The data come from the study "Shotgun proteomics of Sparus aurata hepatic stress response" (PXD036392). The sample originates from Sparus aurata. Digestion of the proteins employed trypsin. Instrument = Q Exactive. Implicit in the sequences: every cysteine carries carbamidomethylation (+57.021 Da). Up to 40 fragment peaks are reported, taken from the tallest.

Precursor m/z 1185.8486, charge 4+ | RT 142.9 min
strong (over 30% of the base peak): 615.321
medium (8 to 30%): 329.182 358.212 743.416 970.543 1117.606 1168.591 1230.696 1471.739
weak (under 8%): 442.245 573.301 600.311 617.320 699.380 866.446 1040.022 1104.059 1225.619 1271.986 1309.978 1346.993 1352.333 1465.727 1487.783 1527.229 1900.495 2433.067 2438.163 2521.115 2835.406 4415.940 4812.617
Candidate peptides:
1. TNIPFLQNVLSNHQFLHSTVDTQFIDENQELFNLKPTQNR, 0.90
PTMs: none
Backbone bonds with an ion: 9 of 39
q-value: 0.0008
From protein: Pyruvate carboxylase (PC, A0A671YZ76)
Precursor neutral mass: 4739.365 Da
Stretches of unproven order: T1-I3, P4-F5, Q7-N28, Q29-E30, N33-L34, P36-R40
Ions assigned:
mz,ion
329.182,b3
358.212,internal IPF
573.301,b5
600.311,internal PFLQN
615.321,y5
699.380,internal PFLQNV
743.416,y6
970.543,y8
1117.606,y9
1230.696,y10
1352.333,y34^3+
1487.783,y12